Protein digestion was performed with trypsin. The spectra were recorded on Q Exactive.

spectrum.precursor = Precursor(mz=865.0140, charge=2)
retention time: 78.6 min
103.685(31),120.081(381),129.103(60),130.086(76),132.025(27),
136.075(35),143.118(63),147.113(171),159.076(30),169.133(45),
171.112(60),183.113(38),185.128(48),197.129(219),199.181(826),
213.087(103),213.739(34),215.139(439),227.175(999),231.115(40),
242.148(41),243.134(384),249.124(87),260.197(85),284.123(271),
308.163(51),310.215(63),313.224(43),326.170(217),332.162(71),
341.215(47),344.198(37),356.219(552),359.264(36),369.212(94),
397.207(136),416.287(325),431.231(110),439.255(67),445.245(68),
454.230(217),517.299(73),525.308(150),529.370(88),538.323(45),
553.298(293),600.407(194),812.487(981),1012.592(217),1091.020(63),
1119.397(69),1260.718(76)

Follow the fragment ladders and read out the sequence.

The precursor at m/z 865.0140, charge 2+, has a neutral mass of 1728.013 Da.

y ions, from the C-terminus, starting at water plus a proton (19.018):
y1 147.113: +128.095 = K
y2 260.197: +113.084 = L/I
y3 359.264: +99.067 = V
y4 416.287: +57.023 = G
y5 529.370: +113.083 = L/I
y6 600.407: +71.037 = A
y8 812.487: +212.080 = a gap consistent with D + P
y(n) 1260.718: +448.231 = an unresolved gap
MH+ minus the last y ion: 468.30 = an unresolved gap

b ladder, starting at 1.007 for a proton, read from the N-terminus:
b2 227.175: +226.168 = possibly L/I + L/I
b3 356.219: +129.044 = E

The complement of y 1260.718 lies 113.09 from b 356.219: L/I

Together the steps give [gap 226.168]EL[gap 448.231][gap 212.080]ALGVLK, with each open stretch written as its mass. Each L may be isoleucine.

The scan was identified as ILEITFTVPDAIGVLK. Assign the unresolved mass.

Gap 226.168 -> IL (226.168)
Gap 448.231 -> TFTV (448.232)
Gap 212.080 -> PD (212.080)
Its calculated mass is 1728.007 Da, and the precursor gives 1728.013.

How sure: 99%
Interpreted peaks: 120.081: Imm-F; 129.103: y1-H2O; 130.086: y1-NH3; 143.118: IG-CO internal; 147.113: y1; 169.133: VP-CO internal; 171.112: IG internal; 185.128: AI internal; 197.129: VP internal; 199.181: a2; 213.087: PD internal; 215.139: IT internal; 227.175: b2; 231.115: TF-H2O internal; 242.148: AIG internal; 243.134: LE internal; 249.124: TF internal; 260.197: y2; 284.123: PDA internal; 341.215: AIGV internal; 356.219: b3; 359.264: y3; 397.207: PDAI internal; 416.287: y4; 445.245: FTVP internal; 454.230: PDAIG internal; 529.370: y5; 553.298: PDAIGV internal; 600.407: y6; 812.487: y8; 1260.718: y12